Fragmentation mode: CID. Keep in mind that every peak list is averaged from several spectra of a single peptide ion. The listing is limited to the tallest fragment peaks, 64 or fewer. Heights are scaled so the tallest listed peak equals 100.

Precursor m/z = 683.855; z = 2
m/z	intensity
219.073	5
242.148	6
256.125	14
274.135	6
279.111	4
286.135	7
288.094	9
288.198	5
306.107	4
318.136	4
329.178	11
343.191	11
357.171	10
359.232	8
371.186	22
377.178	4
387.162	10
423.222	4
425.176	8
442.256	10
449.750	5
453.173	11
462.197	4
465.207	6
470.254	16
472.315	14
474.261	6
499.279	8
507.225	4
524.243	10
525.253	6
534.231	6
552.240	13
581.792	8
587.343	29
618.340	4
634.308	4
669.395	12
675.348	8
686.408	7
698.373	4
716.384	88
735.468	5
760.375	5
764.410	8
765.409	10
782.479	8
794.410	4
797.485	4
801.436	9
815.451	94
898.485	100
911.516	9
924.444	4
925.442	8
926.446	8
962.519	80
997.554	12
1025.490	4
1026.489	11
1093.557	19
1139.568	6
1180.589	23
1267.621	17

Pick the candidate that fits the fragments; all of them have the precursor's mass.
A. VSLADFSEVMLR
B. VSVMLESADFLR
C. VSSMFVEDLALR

Chosen: C (VSSMFVEDLALR).

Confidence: 99%
Peak labels: 288.198 is y(2) | 359.232 is y(3) | 472.315 is y(4) | 587.343 is y(5) | 716.384 is y(6) | 815.451 is y(7) | 962.519 is y(8) | 1093.557 is y(9) | 1180.589 is y(10) | 1267.621 is y(11) | 634.308 is y(11) 2+ | 274.135 is b(3) | 552.240 is b(5) | 698.373 is y(6)-H2O | 581.792 is y(10)-H2O 2+ | 256.125 is b(3)-H2O | 387.162 is b(4)-H2O | 534.231 is b(5)-H2O | 524.243 is a(5) | 219.073 is internal SM | 279.111 is internal MF | 288.094 is internal SSM-H2O | 306.107 is internal SSM | 453.173 is internal SSMF | 465.207 is internal SMFV | 507.225 is internal MFVE | 525.253 is a(5) 13C